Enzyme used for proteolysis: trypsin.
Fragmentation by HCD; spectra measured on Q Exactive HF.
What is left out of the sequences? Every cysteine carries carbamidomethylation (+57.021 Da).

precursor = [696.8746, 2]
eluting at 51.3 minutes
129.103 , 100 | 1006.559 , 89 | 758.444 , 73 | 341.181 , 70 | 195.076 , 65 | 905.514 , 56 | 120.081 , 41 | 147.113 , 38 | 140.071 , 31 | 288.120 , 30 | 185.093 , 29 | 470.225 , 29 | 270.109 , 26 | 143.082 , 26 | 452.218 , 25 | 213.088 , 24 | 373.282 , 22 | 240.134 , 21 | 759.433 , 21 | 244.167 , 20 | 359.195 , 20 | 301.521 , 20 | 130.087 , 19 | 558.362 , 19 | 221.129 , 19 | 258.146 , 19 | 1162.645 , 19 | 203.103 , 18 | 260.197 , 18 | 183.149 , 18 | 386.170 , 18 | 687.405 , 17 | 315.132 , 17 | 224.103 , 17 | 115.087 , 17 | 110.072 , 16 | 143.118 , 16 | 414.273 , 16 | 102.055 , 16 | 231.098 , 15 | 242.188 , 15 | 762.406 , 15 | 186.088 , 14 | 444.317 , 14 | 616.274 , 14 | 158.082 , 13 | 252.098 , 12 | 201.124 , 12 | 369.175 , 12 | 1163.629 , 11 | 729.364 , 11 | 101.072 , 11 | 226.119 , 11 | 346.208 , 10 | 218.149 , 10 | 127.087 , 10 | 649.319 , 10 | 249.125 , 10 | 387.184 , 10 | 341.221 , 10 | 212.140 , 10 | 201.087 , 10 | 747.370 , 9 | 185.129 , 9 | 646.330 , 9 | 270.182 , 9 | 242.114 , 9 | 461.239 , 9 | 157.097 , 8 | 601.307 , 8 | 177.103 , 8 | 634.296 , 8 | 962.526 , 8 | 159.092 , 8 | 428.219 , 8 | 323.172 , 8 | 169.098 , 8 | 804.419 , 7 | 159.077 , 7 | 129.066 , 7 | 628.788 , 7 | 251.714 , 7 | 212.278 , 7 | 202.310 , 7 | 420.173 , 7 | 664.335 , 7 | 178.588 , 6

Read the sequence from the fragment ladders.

Precursor record: m/z 696.8746 | charge 2+ | neutral mass 1391.735 Da.

y ions, from the C-terminus, starting at water plus a proton (19.018):
y1 147.113: +128.095 = K
y2 260.197: +113.084 = L/I
y3 373.282: +113.085 = L/I
y4 444.317: +71.035 = A
y5 558.362: +114.045 = N
y6 687.405: +129.043 = E
y7 758.444: +71.039 = A
y8 905.514: +147.070 = F
y9 1006.559: +101.045 = T
y? 1162.645: +156.086 = a gap that fits R, or G + V (order open)
From the last y ion up to MH+: 230.10 = a gap that fits E + T, or M + V (order open)

b ladder, read from the N-terminal end, beginning with a proton (1.007):
b2 231.098: +230.091 = a gap that fits E + T, or M + V (order open)
b3 288.120: +57.022 = G
b4 387.184: +99.064 = V

The steps fix [230.091 Da]GVTFAENALLK, where a mass stands for residues that they leave open. Read L as L or I.

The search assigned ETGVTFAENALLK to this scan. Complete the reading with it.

- ET: calculated 230.090, observed 230.091
Calculated mass 1391.730 Da; observed 1391.735 Da.

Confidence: 0.99
Ion assignments: 102.06 is a(1), 120.08 is immonium F, 129.10 is y(1)-18, 130.09 is y(1)-17, 147.11 is y(1), 203.10 is a(2), 213.09 is b(2)-18, 231.10 is b(2), 240.13 is internal-TGV-18, 242.19 is y(2)-18, 258.15 is internal-TGV, 260.20 is y(2), 270.11 is b(3)-18, 288.12 is b(3), 315.13 is internal-AEN, 359.20 is a(4), 369.18 is b(4)-18, 373.28 is y(3), 386.17 is internal-AENA, 387.18 is b(4), 444.32 is y(4), 470.23 is b(5)-18, 558.36 is y(5), 687.41 is y(6), 758.44 is y(7), 905.51 is y(8), 1006.56 is y(9), 1162.65 is y(11)